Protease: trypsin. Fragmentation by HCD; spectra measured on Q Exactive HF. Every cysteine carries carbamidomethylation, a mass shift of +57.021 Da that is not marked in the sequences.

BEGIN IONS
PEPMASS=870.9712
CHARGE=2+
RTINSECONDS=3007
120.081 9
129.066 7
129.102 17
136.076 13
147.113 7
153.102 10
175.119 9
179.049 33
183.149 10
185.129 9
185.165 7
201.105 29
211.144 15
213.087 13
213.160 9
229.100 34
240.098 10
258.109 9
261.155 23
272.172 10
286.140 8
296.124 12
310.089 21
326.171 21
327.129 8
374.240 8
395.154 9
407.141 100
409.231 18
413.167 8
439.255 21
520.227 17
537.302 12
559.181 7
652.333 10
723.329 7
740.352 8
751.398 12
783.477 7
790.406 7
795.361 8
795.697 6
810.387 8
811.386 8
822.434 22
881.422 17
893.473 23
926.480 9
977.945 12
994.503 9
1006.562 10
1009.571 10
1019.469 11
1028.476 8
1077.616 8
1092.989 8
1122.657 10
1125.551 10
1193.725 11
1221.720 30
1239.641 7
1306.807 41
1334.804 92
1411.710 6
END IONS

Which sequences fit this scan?
VLLAETRPELVLPMC (99%)

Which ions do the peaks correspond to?
- 179.049: y1
- 185.165: a2
- 213.160: b2
- 310.089: y2
- 407.141: y3
- 439.255: int. PELV
- 520.227: y4
- 783.477: b7
- 1009.571: b9
- 1122.657: b10
- 1193.725: a11
- 1221.720: b11
- 1306.807: a12
- 1334.804: b12
Likely also present: QEATLTNPDNLTALMIAAQSDHPR, charge 3, m/z 869.77; its peaks: y1 175.119, b2 258.109, y2 272.172, y3 409.231, y7 810.387, y8 881.422, y9 994.503, y10 1125.551